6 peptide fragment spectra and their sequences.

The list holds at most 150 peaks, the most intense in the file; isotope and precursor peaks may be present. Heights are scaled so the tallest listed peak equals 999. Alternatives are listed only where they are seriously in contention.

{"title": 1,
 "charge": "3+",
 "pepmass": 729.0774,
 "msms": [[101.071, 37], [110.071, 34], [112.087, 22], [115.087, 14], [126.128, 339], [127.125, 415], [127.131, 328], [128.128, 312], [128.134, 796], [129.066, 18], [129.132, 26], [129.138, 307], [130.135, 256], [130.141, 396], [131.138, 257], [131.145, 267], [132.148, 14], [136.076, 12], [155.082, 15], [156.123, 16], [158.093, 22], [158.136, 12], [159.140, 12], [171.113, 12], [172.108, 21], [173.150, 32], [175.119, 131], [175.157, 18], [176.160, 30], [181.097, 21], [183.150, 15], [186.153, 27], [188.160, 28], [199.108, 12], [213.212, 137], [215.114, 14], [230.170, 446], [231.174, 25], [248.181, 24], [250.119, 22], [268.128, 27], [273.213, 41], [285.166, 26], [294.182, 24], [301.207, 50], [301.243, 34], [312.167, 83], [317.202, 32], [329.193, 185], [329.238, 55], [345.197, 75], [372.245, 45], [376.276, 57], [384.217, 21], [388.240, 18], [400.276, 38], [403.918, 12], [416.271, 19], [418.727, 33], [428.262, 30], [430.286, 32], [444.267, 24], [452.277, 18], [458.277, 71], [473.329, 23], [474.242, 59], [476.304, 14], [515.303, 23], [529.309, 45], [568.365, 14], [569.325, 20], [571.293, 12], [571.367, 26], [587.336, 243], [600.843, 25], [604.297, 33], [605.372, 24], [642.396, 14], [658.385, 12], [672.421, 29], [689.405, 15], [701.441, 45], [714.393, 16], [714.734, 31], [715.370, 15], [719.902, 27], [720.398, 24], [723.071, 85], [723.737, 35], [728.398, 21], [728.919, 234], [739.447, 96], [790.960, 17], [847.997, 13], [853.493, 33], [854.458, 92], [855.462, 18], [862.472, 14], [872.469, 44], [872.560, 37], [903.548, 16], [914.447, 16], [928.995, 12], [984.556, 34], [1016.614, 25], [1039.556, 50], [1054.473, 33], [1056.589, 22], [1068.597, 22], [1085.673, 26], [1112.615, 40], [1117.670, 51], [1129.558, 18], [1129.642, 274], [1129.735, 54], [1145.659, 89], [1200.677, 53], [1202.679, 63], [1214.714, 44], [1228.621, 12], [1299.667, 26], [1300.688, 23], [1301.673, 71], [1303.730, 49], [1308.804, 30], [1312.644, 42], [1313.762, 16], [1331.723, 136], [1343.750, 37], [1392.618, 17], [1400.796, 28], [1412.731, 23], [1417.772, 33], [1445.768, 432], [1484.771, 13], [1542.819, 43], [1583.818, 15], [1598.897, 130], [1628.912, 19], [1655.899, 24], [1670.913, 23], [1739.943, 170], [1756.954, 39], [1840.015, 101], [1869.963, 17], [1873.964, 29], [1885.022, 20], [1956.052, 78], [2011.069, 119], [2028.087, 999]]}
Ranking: {"(tmt)-AASQPTSLAPEK(tmt)LREE": "90%"}
Precursor mass error: -2.4 ppm
Bonds covered: 8 of 15
Taxon: Homo sapiens
Fragment ions:
903.548 → y5
452.277 → y5(2+)
1129.642 → y7
1200.677 → y8
600.843 → y8(2+)
1313.762 → y9
1400.796 → y10
1598.897 → y12
1885.022 → y15
301.207 → b1
372.245 → b2
587.336 → b4
872.469 → b7
1056.589 → b9
1112.615 → y7-17
569.325 → b4-18
854.458 → b7-18
1039.556 → b9-17
273.213 → a1
723.071 → prec-18(3+)
101.071 → Q immonium
112.087 → R-17 immonium
230.170 → whole tag
126.128 → reporter
127.125 → reporter
127.131 → reporter
128.128 → reporter
128.134 → reporter
129.132 → reporter
129.138 → reporter
130.135 → reporter
130.141 → reporter
131.138 → reporter
131.145 → reporter
132.148 → reporter+i
231.174 → whole tag+i
855.462 → b7-18+i
Apparently also in the isolation window: (tmt)-DVAK(tmt)GSEGENPLTVPGR, charge 3, m/z 728.74; its peaks: y1 175.119, y3 329.193, y4 428.262, b2 444.267, b3 515.303, y5 529.309, y6 642.396, y7 739.447, y8 853.493, b4 872.560, b6 1016.614, b7 1145.659, b8 1202.679, y13 1312.644, b9 1331.723, b10 1445.768, b11 1542.819, b12 1655.899, b13 1756.954, y16 1840.015

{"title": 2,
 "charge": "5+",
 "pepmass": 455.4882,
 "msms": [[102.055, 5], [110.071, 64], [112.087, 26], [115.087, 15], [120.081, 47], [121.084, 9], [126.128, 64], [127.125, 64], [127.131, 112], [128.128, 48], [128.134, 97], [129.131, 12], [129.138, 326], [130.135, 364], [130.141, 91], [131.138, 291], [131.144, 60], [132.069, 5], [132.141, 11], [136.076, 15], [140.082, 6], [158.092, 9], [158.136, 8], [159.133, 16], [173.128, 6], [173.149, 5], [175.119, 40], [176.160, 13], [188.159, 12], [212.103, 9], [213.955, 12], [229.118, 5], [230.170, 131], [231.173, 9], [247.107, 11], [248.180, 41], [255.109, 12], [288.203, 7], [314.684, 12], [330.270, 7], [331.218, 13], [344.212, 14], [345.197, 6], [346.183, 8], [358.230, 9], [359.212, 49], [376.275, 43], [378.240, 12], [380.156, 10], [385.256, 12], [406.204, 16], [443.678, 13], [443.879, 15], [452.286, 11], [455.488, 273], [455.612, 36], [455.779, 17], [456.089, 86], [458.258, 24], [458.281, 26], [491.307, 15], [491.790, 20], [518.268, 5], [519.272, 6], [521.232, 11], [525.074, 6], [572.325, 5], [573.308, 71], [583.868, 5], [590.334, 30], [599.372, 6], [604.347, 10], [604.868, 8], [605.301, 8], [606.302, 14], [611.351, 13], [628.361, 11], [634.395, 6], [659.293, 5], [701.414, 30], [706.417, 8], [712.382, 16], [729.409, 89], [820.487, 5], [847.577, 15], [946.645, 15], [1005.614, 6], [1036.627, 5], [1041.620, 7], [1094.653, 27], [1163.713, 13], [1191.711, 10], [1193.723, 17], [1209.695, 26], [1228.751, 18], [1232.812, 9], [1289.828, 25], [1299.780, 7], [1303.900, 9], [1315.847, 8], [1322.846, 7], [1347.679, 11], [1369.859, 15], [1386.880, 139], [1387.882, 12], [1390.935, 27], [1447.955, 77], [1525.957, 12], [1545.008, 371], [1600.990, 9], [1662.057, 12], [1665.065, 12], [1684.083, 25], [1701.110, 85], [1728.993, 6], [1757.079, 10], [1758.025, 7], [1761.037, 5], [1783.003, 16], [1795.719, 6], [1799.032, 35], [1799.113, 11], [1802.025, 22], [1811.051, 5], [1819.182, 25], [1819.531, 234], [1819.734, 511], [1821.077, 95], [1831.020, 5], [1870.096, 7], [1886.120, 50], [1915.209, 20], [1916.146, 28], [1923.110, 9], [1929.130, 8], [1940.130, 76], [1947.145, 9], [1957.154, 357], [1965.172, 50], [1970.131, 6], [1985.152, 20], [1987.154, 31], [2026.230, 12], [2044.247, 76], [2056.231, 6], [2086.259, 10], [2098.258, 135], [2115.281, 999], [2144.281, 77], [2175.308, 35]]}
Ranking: {"(tmt)-EVDRPGSK(tmt)VNK(tmt)K(tmt)": "99%"}
Precursor mass error: +0.3 ppm
Bonds covered: 10 of 11
Taxon: Homo sapiens
Fragment ions:
376.275 → y1
847.577 → y3
946.645 → y4
1303.900 → y5
1390.935 → y6
1447.955 → y7
1545.008 → y8
1701.110 → y9
1915.209 → y11
359.212 → b1
458.281 → b2
573.308 → b3
729.409 → b4
1684.083 → y9-17
1799.113 → y10-17
712.382 → b4-17
331.218 → a1
701.414 → a4
455.488 → prec(5+)
102.055 → E immonium
112.087 → R-17 immonium
230.170 → whole tag
126.128 → reporter
127.125 → reporter
127.131 → reporter
128.128 → reporter
128.134 → reporter
129.131 → reporter
129.138 → reporter
130.135 → reporter
130.141 → reporter
131.138 → reporter
131.144 → reporter
132.141 → reporter+i
231.173 → whole tag+i

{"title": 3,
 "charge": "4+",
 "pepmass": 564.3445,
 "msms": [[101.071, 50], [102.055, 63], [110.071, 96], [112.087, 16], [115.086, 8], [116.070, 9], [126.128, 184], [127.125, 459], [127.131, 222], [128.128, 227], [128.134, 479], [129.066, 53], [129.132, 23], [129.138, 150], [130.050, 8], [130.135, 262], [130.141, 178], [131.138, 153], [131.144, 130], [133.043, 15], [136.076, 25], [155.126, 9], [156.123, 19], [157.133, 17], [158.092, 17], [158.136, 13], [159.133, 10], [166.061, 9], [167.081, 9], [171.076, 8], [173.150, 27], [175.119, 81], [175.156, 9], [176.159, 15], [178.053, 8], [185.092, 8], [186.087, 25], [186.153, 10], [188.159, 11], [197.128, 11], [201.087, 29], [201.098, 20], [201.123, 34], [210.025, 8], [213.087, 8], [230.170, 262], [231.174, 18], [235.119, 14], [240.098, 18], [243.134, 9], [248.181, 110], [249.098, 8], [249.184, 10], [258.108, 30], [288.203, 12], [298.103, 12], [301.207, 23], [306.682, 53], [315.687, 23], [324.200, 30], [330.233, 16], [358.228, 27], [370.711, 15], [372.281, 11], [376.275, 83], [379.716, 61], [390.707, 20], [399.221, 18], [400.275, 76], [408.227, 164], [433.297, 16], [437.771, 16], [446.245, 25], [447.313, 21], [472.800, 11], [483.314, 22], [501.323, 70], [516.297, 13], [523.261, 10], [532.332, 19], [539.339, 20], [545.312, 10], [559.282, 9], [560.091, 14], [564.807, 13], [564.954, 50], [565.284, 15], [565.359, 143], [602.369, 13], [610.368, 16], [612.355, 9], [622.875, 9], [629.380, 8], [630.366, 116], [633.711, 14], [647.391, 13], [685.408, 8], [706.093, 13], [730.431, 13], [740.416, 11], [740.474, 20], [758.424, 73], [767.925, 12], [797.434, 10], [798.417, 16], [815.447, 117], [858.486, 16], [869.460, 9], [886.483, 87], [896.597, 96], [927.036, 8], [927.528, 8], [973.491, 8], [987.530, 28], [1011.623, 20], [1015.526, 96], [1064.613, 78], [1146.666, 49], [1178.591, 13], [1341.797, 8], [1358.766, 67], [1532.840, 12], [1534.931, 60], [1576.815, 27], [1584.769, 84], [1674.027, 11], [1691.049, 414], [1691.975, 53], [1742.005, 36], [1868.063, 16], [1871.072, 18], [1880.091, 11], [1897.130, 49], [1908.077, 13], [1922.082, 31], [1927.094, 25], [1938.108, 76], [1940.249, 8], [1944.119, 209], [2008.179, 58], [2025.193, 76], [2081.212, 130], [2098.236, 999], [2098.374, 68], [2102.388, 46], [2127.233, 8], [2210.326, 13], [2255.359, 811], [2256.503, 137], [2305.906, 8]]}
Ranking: {"(tmt)-QTGIQK(tmt)EDK(tmt)YK(tmt)": "90%"}
Precursor mass error: -0.7 ppm
Bonds covered: 7 of 10
Taxon: Homo sapiens
Fragment ions:
376.275 → y1
539.339 → y2
896.597 → y3
1011.623 → y4
1897.130 → y10
358.228 → b1
516.297 → b3
629.380 → b4
1358.766 → b8
1880.091 → y10-17
612.355 → b4-17
740.416 → b5-17
330.233 → a1
560.091 → prec-17(4+)
101.071 → Q immonium
102.055 → E immonium
136.076 → Y immonium
230.170 → whole tag
126.128 → reporter
127.125 → reporter
127.131 → reporter
128.128 → reporter
128.134 → reporter
129.132 → reporter
129.138 → reporter
130.135 → reporter
130.141 → reporter
131.138 → reporter
131.144 → reporter
231.174 → whole tag+i

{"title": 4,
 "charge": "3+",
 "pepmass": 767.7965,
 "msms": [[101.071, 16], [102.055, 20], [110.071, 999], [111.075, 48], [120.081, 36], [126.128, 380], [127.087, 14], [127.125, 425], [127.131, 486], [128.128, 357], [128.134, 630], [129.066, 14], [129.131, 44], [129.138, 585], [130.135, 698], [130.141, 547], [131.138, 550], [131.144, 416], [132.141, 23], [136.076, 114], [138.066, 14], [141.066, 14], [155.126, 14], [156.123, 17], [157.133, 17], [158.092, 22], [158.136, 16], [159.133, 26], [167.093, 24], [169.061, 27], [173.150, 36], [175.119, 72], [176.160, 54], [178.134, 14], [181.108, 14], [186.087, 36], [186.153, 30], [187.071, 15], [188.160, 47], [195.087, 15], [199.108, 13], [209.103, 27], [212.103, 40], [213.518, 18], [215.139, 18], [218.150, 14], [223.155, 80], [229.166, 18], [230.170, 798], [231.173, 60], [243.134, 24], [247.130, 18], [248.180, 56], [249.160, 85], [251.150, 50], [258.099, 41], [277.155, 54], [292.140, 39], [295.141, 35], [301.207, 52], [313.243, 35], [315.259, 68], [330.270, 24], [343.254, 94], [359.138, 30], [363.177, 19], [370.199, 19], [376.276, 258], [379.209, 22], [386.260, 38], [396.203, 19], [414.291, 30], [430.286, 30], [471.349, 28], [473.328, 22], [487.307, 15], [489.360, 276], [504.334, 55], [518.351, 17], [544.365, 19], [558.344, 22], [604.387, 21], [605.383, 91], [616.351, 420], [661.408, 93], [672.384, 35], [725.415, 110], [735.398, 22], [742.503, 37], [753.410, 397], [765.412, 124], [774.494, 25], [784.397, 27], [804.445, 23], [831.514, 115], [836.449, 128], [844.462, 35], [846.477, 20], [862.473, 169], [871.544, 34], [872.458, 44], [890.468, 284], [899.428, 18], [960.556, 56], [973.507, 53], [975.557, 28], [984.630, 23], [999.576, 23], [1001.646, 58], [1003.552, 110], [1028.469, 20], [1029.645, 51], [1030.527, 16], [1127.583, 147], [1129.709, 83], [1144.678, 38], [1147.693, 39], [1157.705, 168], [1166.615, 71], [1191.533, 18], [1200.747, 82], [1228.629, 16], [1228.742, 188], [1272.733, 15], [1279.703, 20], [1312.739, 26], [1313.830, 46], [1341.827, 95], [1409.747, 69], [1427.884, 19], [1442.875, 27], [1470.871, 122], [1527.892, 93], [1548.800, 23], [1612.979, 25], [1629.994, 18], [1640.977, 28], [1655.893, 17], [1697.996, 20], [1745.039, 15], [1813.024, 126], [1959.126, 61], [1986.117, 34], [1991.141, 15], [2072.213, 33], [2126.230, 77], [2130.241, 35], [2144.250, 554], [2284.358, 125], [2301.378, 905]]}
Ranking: {"(tmt)-LSQNK(tmt)QALEGLGDLK(tmt)": "99%"}
Precursor mass error: +0.2 ppm
Bonds covered: 14 of 14
Fragment ions:
376.276 → y1
489.360 → y2
604.387 → y3
661.408 → y4
774.494 → y5
831.514 → y6
960.556 → y7
1144.678 → y9
1272.733 → y10
1629.994 → y11
1959.126 → y14
343.254 → b1
430.286 → b2
558.344 → b3
672.384 → b4
1029.645 → b5
1157.705 → b6
1228.742 → b7
1341.827 → b8
1470.871 → b9
1527.892 → b10
1640.977 → b11
1697.996 → b12
1813.024 → b13
471.349 → y2-18
1612.979 → y11-17
315.259 → a1
1001.646 → a5
1129.709 → a6
1200.747 → a7
1313.830 → a8
1442.875 → a9
2301.378 → prec
101.071 → Q immonium
102.055 → E immonium
230.170 → whole tag
126.128 → reporter
127.125 → reporter
127.131 → reporter
128.128 → reporter
128.134 → reporter
129.131 → reporter
129.138 → reporter
130.135 → reporter
130.141 → reporter
131.138 → reporter
131.144 → reporter
132.141 → reporter+i
231.173 → whole tag+i

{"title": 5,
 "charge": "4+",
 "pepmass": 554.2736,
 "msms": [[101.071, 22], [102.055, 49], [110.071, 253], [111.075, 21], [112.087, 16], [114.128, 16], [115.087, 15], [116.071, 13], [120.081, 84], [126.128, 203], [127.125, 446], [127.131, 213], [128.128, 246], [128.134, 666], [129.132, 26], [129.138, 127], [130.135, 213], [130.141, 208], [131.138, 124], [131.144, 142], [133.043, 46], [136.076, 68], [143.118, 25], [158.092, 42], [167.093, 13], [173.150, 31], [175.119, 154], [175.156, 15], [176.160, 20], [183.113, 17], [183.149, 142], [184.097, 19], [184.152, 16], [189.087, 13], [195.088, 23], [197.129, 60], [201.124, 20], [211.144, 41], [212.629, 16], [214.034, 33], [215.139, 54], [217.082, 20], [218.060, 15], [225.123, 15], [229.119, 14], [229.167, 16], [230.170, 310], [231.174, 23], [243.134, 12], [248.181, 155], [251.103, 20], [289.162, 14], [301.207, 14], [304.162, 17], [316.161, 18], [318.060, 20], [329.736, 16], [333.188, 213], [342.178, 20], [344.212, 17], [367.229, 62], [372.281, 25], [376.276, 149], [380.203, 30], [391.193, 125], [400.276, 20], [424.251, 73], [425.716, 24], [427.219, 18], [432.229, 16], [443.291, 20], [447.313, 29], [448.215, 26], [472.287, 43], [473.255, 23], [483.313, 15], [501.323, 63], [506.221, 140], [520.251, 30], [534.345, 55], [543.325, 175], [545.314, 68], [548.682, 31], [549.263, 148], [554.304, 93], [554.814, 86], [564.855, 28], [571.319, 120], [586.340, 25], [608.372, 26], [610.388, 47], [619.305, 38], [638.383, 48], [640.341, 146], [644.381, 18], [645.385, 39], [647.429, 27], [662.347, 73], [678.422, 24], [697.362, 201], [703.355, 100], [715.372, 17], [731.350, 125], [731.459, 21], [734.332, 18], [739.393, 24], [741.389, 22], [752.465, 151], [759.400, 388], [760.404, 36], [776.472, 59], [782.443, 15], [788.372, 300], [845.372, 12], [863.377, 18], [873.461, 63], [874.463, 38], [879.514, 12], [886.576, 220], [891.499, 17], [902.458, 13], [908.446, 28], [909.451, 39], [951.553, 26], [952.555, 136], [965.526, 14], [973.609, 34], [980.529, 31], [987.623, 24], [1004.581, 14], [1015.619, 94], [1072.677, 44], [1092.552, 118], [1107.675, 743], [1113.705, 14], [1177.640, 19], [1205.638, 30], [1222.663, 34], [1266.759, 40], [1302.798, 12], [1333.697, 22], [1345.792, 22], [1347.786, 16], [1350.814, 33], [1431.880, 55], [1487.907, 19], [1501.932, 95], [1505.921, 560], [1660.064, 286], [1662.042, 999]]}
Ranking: {"(tmt)-ELEGHISDLQEDLDSER": "90%"}
Precursor mass error: +0.1 ppm
Bonds covered: 7 of 16
Taxon: Homo sapiens
Fragment ions:
175.119 → y1
304.162 → y2
391.193 → y3
506.221 → y4
619.305 → y5
734.332 → y6
863.377 → y7
158.092 → y1-17
845.372 → y7-18
1092.552 → b8-18
1205.638 → b9-18
1333.697 → b10-18
101.071 → Q immonium
102.055 → E immonium
110.071 → H immonium
112.087 → R-17 immonium
230.170 → whole tag
126.128 → reporter
127.125 → reporter
127.131 → reporter
128.128 → reporter
128.134 → reporter
129.132 → reporter
129.138 → reporter
130.135 → reporter
130.141 → reporter
131.138 → reporter
131.144 → reporter
111.075 → H immonium+i
231.174 → whole tag+i

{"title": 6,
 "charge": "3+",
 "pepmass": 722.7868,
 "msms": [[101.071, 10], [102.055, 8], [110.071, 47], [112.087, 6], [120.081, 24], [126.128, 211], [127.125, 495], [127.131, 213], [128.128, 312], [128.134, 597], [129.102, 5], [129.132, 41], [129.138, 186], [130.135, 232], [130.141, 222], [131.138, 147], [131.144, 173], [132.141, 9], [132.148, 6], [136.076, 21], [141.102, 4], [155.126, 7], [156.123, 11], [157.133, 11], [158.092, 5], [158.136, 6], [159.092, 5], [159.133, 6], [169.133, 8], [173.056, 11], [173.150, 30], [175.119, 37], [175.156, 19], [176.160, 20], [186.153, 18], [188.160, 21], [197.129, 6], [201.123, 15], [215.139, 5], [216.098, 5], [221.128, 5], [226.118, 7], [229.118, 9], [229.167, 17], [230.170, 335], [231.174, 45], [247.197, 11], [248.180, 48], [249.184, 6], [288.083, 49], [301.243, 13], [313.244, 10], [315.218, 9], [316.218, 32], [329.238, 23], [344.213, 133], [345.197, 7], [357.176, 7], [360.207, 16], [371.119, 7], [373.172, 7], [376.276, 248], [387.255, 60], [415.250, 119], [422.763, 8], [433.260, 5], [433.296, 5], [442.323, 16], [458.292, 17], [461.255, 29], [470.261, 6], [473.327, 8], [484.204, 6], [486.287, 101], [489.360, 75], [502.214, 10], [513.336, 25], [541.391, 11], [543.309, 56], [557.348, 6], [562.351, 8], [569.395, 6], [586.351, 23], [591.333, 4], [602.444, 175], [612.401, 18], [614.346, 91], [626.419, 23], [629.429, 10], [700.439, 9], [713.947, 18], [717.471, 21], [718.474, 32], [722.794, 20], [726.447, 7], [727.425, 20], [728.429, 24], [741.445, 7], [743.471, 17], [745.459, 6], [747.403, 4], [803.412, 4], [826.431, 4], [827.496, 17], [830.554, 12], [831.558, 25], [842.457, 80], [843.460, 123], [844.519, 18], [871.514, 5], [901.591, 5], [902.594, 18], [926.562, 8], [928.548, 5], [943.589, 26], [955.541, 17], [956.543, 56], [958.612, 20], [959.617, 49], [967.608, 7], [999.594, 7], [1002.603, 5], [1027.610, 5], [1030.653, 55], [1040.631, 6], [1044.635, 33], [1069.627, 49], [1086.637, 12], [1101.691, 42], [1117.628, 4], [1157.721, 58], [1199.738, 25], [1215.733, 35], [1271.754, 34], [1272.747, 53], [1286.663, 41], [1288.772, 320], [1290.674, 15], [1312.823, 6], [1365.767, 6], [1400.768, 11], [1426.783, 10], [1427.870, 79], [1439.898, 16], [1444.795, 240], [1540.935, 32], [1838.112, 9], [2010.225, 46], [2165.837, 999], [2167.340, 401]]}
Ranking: {"(tmt)-VLVADK(tmt)DLLDLHK(tmt)": "90%"}
Precursor mass error: -0.3 ppm
Bonds covered: 10 of 12
Taxon: Homo sapiens
Fragment ions:
376.276 → y1
513.336 → y2
626.419 → y3
741.445 → y4
967.608 → y6
1439.898 → y8
1838.112 → y12
329.238 → b1
442.323 → b2
541.391 → b3
1199.738 → b7
1312.823 → b8
1540.935 → b10
301.243 → a1
110.071 → H immonium
230.170 → whole tag
126.128 → reporter
127.125 → reporter
127.131 → reporter
128.128 → reporter
128.134 → reporter
129.132 → reporter
129.138 → reporter
130.135 → reporter
130.141 → reporter
131.138 → reporter
131.144 → reporter
132.141 → reporter+i
132.148 → reporter+i
231.174 → whole tag+i

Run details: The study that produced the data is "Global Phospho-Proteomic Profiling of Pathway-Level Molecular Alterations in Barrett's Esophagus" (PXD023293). Taxon: Homo sapiens. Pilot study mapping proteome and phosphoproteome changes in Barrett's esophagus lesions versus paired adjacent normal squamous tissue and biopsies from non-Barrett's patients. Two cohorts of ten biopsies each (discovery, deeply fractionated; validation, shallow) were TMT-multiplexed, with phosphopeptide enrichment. The protein sample was treated with trypsin for digestion. Data were collected on Q Exactive HF-X. Where isotope peaks gave a fragment's charge, it was converted to its singly charged m/z.